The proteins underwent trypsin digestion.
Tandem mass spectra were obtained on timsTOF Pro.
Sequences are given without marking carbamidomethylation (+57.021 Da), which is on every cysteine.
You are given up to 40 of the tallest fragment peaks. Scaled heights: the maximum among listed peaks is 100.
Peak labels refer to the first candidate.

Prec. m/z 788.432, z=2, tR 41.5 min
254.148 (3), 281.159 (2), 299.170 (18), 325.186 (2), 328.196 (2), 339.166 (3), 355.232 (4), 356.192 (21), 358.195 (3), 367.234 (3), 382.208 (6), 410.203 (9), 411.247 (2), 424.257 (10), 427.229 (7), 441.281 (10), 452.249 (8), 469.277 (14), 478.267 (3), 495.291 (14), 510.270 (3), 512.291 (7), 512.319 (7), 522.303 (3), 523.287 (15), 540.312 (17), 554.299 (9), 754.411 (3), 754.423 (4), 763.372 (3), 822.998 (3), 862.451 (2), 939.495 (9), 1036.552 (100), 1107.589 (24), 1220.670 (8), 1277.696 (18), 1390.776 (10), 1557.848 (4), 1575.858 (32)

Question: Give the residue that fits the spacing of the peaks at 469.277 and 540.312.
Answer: gap=71.035; residue=alanine (A); residue mass=71.037

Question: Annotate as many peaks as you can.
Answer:
411.25: y3 +HVR
512.29: y4 +T
754.42: y6 +EI
939.50: y8 +GQ
1036.55: y9 +P
1107.59: y10 +A
554.30: y10 2+
1220.67: y11 +L
1277.70: y12 +G
1390.78: y13 +L
299.17: b3 +NAL
356.19: b4 +G
469.28: b5 +L
540.31: b6 +A
510.27: y9-NH3 2+
281.16: b3-H2O
339.17: b4-NH3
452.25: b5-NH3
522.30: b6-H2O
523.29: b6-NH3
328.20: a4
441.28: a5
512.32: a6
1575.86: parent
355.23: int(ALGL)

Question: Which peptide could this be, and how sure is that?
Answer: NALGLAPGQEITHVR, probability 99%

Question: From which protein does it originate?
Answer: Arginine N-succinyltransferase, beta chain (CCNA_00617, A0A0H3C7E0), residues 332 to 346.

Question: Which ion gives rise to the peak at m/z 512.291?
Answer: m/z 512.291 is identified as y4, representing the last 4 residues (THVR), charge 1+.

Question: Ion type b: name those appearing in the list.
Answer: b3, b4, b5 and b6.

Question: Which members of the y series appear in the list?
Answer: y3, y4, y6, y8, y9, y10, y11, y12 and y13.